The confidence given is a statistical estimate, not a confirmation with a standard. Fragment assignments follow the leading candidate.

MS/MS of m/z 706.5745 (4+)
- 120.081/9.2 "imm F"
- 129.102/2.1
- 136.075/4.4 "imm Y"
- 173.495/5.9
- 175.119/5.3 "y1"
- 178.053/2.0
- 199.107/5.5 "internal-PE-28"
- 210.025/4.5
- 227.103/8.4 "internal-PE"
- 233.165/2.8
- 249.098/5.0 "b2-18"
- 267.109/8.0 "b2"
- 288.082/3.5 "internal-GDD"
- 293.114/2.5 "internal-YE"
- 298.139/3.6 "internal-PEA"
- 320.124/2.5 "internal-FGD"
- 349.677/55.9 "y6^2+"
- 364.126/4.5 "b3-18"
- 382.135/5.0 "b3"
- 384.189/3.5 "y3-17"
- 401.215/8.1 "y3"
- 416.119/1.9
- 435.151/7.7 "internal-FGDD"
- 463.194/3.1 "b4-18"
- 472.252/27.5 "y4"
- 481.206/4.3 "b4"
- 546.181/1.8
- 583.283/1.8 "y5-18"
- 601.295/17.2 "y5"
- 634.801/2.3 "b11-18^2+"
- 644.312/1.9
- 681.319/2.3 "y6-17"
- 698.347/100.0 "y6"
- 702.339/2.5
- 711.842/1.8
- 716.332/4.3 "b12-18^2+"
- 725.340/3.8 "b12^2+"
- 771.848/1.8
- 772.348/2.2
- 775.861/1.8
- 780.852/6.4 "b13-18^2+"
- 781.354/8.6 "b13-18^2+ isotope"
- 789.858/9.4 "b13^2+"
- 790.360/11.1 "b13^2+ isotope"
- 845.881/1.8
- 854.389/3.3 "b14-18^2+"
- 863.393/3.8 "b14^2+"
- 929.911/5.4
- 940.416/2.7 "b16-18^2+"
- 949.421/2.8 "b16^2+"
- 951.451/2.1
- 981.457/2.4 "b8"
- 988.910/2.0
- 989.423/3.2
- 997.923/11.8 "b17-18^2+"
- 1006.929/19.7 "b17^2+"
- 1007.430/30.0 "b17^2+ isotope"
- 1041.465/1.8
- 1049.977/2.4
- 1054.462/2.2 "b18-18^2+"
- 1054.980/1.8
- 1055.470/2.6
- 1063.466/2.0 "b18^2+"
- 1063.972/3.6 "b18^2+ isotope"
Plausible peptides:
1. EHDVKKEDGTFYEFGDDIPEAPER, high
PTMs: none
Explained intensity: 88%
Backbone bonds with an ion: 14 of 23
Measured neutral mass: 2822.269 Da
Stretches of unproven order: E1-H2, K5-D8, G9-Y12, G15-D16, P22-E23

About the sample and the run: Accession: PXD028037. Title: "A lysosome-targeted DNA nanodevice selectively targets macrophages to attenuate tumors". This sample is of Mus musculus origin. Digest: trypsin. How were the spectra acquired? On Orbitrap Fusion Lumos, using HCD.